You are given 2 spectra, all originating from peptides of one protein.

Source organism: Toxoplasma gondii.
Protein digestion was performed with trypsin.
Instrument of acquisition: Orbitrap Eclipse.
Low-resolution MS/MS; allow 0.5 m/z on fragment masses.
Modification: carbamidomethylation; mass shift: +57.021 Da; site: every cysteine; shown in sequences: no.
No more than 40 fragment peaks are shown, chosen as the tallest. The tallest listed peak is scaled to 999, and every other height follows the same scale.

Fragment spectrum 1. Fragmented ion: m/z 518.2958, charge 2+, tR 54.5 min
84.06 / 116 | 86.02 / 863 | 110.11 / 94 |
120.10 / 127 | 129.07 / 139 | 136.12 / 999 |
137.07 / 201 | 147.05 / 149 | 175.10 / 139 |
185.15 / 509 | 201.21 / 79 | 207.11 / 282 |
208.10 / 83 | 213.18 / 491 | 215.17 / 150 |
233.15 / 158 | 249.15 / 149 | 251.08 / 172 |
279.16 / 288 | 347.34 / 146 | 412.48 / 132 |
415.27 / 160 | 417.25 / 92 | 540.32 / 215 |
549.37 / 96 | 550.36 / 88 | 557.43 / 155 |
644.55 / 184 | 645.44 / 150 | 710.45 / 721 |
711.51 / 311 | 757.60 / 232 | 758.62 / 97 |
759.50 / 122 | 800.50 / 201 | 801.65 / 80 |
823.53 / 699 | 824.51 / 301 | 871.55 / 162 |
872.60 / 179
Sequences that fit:
#1 VLIGLYSDR (99%)
Peak labels: 175.10 -> y1 | 540.32 -> y4 | 710.45 -> y6 | 823.53 -> y7 | 412.48 -> y7++ | 213.18 -> b2 | 185.15 -> a2 | 86.02 -> Imm-L/I | 136.12 -> Imm-Y | 711.51 -> y6 iso1 | 824.51 -> y7 iso1

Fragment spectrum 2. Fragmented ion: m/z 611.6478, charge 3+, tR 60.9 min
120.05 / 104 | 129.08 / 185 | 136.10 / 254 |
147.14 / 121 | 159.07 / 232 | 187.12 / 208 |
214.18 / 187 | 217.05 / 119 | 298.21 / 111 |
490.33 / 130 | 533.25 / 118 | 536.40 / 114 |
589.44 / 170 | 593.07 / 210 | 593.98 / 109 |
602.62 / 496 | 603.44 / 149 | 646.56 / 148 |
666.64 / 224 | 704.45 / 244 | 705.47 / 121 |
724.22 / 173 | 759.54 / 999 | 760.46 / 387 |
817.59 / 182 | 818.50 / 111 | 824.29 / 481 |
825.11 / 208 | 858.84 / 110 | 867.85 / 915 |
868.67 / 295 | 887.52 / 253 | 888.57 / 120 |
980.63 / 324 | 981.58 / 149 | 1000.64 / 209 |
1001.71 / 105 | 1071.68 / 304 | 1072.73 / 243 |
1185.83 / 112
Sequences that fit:
#1 VSEADFLALKPEEQEK (99%)
Peak labels: 147.14 -> y1 | 533.25 -> y4 | 887.52 -> y7 | 1000.64 -> y8 | 1071.68 -> y9 | 536.40 -> y9++ | 593.07 -> y10++ | 666.64 -> y11++ | 724.22 -> y12++ | 824.29 -> y14++ | 867.85 -> y15++ | 187.12 -> b2 | 298.21 -> b3-H2O | 759.54 -> y6 or y13++ | 120.05 -> Imm-F | 888.57 -> y7 iso1 | 1001.71 -> y8 iso1 | 1072.73 -> y9 iso1

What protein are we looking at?
Cyclophilin, putative (TGME49_262520, A0A125YQ35).

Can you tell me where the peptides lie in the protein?
VLIGLYSDR (107-115), VSEADFLALKPEEQEK (280-295).

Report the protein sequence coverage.
25 of 311 amino acid residues (8%).